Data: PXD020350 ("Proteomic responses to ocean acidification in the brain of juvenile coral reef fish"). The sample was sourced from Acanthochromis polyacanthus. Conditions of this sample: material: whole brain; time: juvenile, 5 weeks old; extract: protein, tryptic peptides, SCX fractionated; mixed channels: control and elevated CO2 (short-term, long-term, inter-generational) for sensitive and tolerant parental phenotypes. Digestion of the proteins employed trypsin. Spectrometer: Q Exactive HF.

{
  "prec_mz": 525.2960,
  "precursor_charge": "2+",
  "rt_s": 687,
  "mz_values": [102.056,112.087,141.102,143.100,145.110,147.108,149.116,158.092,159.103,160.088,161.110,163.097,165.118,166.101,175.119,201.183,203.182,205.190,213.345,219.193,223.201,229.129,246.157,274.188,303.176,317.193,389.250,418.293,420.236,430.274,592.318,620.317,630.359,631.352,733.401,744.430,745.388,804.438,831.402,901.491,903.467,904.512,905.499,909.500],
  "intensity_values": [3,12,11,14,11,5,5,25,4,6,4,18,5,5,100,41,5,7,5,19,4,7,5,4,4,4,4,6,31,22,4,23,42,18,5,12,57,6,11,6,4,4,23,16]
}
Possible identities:
1) (itraq8)-DAELAAR | 99%
PTMs: an iTRAQ 8-plex tag on the N-terminus
Formula: C37[13C]7H76N13[15N]O15
Error: -4.3 ppm
Matched intensity: 46%
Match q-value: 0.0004
From protein: Protein NDRG2 (A0A3Q1EL78)
Protein's organism: Acanthochromis polyacanthus
Measured neutral mass: 1048.577 Da
Stretches of unproven order: A2-E3
Explained peaks:
E immonium: 102.056
R-NH3 immonium: 112.087
y1-NH3: 158.092
y1: 175.119
y2-NH3: 229.129
y2: 246.157
y3: 317.193
b1: 420.236
y4: 430.274
a3: 592.318
b3: 620.317
y6: 630.359
b4: 733.401
b5: 804.438